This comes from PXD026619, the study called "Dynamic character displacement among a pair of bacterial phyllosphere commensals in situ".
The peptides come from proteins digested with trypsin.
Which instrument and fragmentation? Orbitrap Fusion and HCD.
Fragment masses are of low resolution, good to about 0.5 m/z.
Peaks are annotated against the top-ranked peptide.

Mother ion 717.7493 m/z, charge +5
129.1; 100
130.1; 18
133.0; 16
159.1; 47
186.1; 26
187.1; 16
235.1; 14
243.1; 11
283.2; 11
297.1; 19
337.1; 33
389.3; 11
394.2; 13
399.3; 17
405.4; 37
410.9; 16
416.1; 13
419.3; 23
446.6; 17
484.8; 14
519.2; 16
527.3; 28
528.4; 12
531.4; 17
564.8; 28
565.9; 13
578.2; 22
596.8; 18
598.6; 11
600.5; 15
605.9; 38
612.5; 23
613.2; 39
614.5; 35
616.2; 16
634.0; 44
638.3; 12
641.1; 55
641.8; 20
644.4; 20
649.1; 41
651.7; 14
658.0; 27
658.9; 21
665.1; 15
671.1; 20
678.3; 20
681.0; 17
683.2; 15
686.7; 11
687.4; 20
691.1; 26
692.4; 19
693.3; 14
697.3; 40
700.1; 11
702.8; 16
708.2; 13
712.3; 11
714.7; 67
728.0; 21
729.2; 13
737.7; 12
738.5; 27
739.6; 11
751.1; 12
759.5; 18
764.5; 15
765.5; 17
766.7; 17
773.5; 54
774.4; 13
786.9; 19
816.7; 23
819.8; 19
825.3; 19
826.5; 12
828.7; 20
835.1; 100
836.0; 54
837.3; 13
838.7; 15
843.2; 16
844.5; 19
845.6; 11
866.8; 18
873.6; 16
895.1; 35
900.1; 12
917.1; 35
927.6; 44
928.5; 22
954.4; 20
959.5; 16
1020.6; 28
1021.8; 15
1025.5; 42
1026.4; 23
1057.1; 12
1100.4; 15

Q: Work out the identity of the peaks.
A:
m/z 389.3: y4
m/z 678.3: y6 +C(+57.02)E
m/z 825.3: y7 +F
m/z 954.4: y8 +E
m/z 1025.5: y9 +A
m/z 835.1: y15^2
m/z 927.6: y17^2 +GK
m/z 917.1: y24^3
m/z 399.3: b3 +RQN
m/z 527.3: b4 +K
m/z 419.3: b8^2
m/z 564.8: b10^2 +MC(+57.02)
m/z 614.5: b11^2 +V
m/z 658.0: b12^2 +S
m/z 773.5: b14^2 +C(+57.02)A
m/z 895.1: b16^2 +WG
m/z 129.1: a1 or y1-H2O
m/z 159.1: W immonium
m/z 528.4: b4+i
m/z 826.5: y7+i
m/z 1026.4: y9+i

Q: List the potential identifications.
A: RQNKPGGVMC(+57.02)VSC(+57.02)AWGKPAKPHIAEFC(+57.02)ENGAK
Match probability: 0.99

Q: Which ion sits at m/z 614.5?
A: The peak at m/z 614.5 is the ion b11^2, which here means the first 11 residues (RQNKPGGVMCV), charge 2+.

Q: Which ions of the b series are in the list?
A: b3, b4, b8, b10, b11, b12, b14 and b16.